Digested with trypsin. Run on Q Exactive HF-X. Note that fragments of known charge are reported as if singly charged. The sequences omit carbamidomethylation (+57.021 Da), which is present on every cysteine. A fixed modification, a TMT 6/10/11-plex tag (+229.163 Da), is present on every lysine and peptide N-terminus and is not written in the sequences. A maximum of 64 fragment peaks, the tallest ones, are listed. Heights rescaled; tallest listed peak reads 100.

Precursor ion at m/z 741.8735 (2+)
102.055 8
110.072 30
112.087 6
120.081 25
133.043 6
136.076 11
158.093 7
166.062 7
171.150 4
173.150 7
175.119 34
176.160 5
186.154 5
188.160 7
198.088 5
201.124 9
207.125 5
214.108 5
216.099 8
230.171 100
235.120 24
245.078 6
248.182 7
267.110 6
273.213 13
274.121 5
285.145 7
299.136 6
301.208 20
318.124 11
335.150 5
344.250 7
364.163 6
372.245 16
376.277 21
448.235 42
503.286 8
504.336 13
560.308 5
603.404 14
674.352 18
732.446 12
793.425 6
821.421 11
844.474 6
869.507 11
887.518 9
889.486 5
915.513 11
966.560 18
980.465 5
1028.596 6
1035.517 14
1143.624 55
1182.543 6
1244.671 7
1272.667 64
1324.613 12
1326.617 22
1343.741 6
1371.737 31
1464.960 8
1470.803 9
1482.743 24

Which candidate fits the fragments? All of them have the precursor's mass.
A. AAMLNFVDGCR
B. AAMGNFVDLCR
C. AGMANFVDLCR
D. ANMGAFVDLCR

AAMGNFVDLCR, choice B.

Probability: 99%
Explained peaks: 175.119 y1, 335.150 y2, 448.235 y3, 980.465 y8, 1182.543 y10, 301.208 b1, 372.245 b2, 503.286 b3, 560.308 b4, 674.352 b5, 821.421 b6, 1035.517 b8, 158.093 y1-NH3, 318.124 y2-NH3, 273.213 a1, 344.250 a2, 793.425 a6, 1482.743 precursor, 112.087 R-NH3 immonium, 120.081 F immonium, 133.043 C(cam) immonium, 230.171 intact tag